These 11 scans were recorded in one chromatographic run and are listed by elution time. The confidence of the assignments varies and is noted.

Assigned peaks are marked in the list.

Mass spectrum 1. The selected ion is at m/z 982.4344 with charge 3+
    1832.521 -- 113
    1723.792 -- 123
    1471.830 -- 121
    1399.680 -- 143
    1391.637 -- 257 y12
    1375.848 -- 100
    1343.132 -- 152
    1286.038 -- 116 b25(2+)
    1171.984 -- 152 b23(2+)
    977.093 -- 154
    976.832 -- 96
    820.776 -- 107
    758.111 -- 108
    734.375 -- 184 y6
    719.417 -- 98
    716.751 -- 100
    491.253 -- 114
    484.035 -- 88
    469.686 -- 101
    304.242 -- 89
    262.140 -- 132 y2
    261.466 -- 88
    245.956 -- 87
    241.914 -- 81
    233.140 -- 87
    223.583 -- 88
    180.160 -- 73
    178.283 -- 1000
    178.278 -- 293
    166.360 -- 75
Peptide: C[+71.0371]GGVQHTGDNLTGDGAGDDEQIMIDLDK (confidence 0.60)
Measured neutral mass: 2944.281 Da

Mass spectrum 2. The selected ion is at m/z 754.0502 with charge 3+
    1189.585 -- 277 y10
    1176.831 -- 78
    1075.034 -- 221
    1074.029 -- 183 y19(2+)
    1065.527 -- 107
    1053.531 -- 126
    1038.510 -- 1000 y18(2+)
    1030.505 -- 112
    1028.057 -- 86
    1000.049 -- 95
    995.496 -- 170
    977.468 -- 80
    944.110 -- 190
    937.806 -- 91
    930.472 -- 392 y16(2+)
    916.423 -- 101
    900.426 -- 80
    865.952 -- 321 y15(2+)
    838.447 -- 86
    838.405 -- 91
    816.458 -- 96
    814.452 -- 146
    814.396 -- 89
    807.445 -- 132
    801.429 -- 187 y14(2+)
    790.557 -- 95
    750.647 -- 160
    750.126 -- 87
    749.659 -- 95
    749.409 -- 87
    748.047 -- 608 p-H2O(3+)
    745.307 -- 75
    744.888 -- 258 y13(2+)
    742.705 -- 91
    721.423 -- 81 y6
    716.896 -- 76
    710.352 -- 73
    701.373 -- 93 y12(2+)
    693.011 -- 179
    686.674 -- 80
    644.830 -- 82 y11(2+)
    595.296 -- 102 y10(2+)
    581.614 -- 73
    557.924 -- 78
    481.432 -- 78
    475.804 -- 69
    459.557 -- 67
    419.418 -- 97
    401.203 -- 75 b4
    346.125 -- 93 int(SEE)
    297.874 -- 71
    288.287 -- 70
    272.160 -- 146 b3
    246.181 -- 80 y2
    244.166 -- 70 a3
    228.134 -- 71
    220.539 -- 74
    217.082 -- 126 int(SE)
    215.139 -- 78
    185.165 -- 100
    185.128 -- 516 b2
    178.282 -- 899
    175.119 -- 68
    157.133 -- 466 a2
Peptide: LASEEELSLVHTDDYIQAVK (confidence 0.99)
Molecular formula: C99H158N24O36
Backbone bonds with an ion: 12 of 19
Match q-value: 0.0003
Measured neutral mass: 2259.129 Da
Residues whose order the peaks leave open: H11-D14, Y15-A18, V19-K20

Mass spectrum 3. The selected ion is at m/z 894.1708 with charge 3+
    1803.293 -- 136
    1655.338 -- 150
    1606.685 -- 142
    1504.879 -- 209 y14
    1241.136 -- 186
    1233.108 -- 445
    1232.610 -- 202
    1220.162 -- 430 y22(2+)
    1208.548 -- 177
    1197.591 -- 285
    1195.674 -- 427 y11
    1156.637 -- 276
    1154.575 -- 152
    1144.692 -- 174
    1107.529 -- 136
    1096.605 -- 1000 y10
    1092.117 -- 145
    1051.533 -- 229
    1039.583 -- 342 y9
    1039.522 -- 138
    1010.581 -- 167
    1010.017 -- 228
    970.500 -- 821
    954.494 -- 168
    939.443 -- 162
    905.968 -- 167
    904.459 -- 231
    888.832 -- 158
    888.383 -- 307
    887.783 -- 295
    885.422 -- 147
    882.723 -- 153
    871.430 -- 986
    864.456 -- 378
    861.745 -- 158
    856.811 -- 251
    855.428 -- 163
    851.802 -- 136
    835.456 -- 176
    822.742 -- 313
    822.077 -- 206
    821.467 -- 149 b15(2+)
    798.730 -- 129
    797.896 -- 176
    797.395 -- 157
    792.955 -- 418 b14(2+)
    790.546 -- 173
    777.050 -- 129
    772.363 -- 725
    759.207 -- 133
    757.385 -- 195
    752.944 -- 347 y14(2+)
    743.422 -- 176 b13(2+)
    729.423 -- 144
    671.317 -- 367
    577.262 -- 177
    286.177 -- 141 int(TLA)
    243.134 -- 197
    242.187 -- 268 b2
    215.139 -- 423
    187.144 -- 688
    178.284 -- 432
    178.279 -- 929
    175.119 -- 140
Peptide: IKQEYGVETKPVIVGPYTFVTLAK (confidence 0.60)
Measured neutral mass: 2679.491 Da

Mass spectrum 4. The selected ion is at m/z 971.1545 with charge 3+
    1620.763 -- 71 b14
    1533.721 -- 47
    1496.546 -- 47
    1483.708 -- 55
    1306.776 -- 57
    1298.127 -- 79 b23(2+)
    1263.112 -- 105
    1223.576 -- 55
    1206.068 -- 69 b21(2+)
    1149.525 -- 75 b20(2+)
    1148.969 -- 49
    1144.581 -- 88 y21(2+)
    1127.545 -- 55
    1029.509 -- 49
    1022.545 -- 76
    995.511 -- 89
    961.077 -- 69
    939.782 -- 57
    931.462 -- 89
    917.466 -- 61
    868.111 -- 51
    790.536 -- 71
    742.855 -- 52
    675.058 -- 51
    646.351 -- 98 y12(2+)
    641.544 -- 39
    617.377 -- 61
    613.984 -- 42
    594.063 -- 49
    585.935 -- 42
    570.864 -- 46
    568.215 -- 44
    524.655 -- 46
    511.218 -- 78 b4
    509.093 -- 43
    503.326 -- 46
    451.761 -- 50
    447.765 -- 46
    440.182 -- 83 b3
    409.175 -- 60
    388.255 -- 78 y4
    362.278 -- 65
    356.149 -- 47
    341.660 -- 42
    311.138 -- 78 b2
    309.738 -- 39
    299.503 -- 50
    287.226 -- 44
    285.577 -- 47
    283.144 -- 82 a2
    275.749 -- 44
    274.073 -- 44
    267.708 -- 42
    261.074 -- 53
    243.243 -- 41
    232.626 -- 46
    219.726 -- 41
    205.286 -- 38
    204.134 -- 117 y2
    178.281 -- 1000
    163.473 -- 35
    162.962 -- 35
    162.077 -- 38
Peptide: YFEALGLEKPMPEDGYRGEDIIAIGK (confidence 0.90)
Molecular formula: C132H203N31O41S
Backbone bonds with an ion: 10 of 25
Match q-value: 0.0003
Measured neutral mass: 2910.442 Da
Residues whose order the peaks leave open: Y1-F2, G6-D14, G15-D20, G25-K26

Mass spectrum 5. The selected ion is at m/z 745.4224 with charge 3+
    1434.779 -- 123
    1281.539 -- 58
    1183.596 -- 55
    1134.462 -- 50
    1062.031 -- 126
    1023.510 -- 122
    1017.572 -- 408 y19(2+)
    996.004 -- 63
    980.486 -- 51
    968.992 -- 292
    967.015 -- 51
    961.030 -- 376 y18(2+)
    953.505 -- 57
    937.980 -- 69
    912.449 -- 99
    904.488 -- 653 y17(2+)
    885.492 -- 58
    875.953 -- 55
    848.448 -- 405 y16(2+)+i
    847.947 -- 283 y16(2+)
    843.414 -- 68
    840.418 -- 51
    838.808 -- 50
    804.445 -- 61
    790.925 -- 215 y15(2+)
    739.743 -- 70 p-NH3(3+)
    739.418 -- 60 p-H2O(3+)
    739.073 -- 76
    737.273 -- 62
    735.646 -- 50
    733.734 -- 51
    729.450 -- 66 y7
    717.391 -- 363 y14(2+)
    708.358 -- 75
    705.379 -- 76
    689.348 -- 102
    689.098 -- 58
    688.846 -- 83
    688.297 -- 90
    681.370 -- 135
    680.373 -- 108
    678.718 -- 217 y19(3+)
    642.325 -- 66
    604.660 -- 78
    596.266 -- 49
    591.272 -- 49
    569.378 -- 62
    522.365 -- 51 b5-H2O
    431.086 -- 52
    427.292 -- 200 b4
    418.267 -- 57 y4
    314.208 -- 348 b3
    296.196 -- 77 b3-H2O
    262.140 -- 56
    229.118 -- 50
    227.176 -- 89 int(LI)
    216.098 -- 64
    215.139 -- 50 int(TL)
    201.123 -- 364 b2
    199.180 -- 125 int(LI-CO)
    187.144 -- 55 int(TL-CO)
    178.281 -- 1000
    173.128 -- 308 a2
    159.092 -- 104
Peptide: TVLILNFPAEGHVNPTLGITK (confidence 0.90)
Molecular formula: C103H168N26O29
Backbone bonds with an ion: 8 of 20
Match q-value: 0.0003
Measured neutral mass: 2233.245 Da
Residues whose order the peaks leave open: T1-V2, P8-N14, P15-L17, G18-K21

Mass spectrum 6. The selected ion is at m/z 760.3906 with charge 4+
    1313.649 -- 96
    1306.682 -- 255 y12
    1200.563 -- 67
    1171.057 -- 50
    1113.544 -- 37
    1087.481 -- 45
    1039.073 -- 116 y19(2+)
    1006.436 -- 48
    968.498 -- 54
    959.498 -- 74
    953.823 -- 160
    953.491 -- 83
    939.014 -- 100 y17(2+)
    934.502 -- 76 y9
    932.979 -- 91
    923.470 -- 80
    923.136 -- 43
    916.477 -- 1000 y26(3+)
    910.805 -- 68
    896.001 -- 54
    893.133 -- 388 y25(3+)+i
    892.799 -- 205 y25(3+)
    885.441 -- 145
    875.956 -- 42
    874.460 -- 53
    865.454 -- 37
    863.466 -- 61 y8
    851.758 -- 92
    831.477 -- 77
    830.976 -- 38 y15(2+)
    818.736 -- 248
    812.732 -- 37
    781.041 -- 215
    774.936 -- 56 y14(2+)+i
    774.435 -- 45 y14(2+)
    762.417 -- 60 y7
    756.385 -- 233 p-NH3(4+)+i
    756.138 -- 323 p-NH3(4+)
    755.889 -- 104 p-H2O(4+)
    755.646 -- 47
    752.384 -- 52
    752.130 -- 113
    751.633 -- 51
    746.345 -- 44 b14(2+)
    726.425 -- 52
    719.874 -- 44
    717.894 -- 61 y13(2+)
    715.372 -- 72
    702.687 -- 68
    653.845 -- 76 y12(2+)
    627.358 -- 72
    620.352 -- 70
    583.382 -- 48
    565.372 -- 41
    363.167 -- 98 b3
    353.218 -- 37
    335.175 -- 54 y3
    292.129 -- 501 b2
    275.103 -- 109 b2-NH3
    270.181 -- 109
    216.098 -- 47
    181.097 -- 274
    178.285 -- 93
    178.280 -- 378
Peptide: YQAGGANHYSISELLKPFQATSNLIGMK (confidence 0.90)
Molecular formula: C136H212N36O41S
Backbone bonds with an ion: 12 of 27
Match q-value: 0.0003
Measured neutral mass: 3037.533 Da
Residues whose order the peaks leave open: Y1-Q2, G4-Y9, S10-I11, S12-E13, P17-Q19, S22-I25, G26-K28

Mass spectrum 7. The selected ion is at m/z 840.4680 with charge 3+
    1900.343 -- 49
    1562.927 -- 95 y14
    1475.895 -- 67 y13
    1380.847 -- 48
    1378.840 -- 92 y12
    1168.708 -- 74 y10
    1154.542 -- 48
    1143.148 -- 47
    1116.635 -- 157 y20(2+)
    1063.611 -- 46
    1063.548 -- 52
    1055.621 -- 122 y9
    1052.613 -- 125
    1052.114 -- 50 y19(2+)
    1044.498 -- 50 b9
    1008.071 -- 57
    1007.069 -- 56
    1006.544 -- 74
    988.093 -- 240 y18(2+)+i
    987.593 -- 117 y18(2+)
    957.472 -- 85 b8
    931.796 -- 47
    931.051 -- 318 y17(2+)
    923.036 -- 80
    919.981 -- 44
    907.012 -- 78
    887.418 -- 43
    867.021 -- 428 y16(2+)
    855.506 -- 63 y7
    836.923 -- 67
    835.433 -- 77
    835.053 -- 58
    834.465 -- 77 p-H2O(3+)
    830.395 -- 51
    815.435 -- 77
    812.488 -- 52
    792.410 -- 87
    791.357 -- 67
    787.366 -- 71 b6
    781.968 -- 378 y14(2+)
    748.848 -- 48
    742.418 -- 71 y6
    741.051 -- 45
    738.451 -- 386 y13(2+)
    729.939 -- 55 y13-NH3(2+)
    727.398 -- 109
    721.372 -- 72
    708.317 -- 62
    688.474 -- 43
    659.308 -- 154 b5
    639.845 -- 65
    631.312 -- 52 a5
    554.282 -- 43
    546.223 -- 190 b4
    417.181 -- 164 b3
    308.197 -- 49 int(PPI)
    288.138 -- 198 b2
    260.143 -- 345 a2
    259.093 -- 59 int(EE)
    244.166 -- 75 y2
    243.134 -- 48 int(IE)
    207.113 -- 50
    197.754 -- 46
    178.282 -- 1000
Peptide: C[+71.0371]IEELQGISPPIISLLNQQKPK (confidence 0.90)
Measured neutral mass: 2518.382 Da

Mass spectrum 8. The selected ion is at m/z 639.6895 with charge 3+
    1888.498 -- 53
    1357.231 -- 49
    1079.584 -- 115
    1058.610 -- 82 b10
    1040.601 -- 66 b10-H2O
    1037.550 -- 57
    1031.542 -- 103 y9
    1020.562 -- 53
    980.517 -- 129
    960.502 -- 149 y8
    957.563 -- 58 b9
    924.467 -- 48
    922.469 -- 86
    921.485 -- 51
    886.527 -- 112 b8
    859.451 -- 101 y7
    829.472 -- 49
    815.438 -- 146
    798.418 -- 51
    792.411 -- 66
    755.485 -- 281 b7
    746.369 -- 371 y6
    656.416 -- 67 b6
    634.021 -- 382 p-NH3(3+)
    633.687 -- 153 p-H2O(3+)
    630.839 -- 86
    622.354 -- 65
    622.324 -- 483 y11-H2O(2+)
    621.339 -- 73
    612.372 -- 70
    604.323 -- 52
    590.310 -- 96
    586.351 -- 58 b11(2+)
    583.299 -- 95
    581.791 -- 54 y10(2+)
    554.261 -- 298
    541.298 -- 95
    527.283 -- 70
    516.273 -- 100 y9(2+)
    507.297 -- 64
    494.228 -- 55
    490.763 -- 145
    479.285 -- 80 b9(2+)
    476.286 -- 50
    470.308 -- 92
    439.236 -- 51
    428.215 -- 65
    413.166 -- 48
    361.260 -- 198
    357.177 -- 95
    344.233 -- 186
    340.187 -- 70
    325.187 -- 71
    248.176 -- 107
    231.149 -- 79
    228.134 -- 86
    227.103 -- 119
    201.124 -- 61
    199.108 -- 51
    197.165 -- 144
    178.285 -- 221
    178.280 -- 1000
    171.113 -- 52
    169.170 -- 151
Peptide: KLMLLGVMATINQELDK (confidence 0.90)
Molecular formula: C84H149N21O25S2
Backbone bonds with an ion: 6 of 16
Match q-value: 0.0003
Measured neutral mass: 1916.047 Da
Residues whose order the peaks leave open: K1-G6, N12-K17

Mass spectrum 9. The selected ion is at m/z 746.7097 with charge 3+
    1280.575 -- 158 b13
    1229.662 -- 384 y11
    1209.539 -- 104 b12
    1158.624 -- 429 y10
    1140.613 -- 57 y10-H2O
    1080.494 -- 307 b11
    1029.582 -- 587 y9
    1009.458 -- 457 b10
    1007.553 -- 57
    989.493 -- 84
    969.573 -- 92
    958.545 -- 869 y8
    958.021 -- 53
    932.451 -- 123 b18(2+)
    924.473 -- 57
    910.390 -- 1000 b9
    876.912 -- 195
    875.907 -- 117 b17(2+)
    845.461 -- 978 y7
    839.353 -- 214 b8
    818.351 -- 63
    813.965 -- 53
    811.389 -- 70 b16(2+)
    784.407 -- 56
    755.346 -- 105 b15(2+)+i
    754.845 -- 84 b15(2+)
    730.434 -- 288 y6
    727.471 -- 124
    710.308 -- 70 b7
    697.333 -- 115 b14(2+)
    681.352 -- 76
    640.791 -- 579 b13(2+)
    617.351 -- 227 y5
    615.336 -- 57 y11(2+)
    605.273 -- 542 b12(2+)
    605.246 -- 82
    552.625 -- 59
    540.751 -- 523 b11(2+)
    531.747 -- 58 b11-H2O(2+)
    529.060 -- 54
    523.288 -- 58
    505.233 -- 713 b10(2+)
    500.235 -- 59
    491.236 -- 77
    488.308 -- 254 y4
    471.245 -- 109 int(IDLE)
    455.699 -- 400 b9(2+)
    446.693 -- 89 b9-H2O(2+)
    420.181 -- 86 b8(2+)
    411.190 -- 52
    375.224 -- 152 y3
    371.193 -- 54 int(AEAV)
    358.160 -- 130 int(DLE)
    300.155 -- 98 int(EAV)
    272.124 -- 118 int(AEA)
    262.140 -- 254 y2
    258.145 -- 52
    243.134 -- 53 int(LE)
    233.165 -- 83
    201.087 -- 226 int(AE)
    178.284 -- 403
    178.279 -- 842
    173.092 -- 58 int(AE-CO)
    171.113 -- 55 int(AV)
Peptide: SLAHDDAEAVAEAIDLELLDK (confidence 0.99)
Molecular formula: C96H156N24O37
Backbone bonds with an ion: 13 of 20
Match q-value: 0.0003
Measured neutral mass: 2237.107 Da
Residues whose order the peaks leave open: S1-A7, D20-K21

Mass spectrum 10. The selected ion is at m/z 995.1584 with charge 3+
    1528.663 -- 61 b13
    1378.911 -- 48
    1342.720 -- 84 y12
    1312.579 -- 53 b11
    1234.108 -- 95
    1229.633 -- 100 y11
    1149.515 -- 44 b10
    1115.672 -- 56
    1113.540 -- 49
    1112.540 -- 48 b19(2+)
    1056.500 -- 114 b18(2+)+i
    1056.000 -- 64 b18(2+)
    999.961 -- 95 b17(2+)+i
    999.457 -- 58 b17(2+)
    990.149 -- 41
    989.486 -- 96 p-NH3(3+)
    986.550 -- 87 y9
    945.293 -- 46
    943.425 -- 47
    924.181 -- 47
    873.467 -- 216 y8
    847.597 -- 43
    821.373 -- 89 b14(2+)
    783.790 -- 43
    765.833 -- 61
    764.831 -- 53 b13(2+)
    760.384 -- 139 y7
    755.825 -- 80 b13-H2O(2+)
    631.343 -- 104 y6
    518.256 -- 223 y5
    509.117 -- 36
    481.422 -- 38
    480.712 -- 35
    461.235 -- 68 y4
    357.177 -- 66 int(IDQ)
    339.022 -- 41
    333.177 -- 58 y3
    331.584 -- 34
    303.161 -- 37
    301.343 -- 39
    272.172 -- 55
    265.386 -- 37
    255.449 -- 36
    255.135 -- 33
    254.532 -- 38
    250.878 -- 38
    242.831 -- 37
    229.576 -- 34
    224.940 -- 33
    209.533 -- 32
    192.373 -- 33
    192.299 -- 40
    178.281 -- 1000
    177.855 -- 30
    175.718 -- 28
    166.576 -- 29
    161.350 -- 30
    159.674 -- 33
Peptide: TEQAGNKEQYYSEIIDQIIELGQADK (confidence 0.90)
Molecular formula: C129H203N33O48
Backbone bonds with an ion: 12 of 25
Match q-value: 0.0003
Measured neutral mass: 2982.453 Da
Residues whose order the peaks leave open: T1-Y10, S12-E13, D16-Q17, A24-K26

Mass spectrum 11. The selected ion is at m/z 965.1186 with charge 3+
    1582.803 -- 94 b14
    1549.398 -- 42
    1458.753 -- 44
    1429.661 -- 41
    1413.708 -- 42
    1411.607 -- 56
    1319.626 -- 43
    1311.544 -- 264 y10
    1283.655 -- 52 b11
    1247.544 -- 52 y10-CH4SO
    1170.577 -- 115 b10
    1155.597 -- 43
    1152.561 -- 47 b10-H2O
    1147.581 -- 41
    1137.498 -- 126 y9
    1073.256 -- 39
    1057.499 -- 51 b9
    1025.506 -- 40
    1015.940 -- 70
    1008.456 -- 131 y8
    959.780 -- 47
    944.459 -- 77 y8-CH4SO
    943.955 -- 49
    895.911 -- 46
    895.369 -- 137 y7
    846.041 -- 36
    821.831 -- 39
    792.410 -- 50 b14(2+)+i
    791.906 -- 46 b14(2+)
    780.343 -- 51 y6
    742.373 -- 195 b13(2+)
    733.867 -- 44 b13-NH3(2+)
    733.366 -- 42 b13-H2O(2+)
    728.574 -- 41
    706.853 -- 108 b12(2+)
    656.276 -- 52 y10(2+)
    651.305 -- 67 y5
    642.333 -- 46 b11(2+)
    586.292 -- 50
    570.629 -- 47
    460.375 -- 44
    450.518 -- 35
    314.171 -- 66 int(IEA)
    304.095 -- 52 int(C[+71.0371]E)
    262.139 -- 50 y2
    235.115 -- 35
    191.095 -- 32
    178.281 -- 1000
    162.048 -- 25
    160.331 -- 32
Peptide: EQAEELRNSLIEAVC[+71.0371]ELDEELM[+15.9949]DK (confidence 0.90)
Measured neutral mass: 2892.334 Da

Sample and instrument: Sample: Bacillus subtilis subsp. subtilis str. 168. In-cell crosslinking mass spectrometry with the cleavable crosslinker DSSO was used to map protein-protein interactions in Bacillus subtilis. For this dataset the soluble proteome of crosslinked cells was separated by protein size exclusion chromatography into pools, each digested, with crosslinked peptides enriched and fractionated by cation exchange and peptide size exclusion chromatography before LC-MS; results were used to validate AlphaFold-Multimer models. Recorded for this sample: strain: 168; material: cells, soluble proteome; treatment: in-cell crosslinking with DSSO; extract: crosslinked peptides enriched by cation exchange and size exclusion chromatography. Proteins were cut into peptides with trypsin. The measurements were made on Orbitrap Fusion Lumos.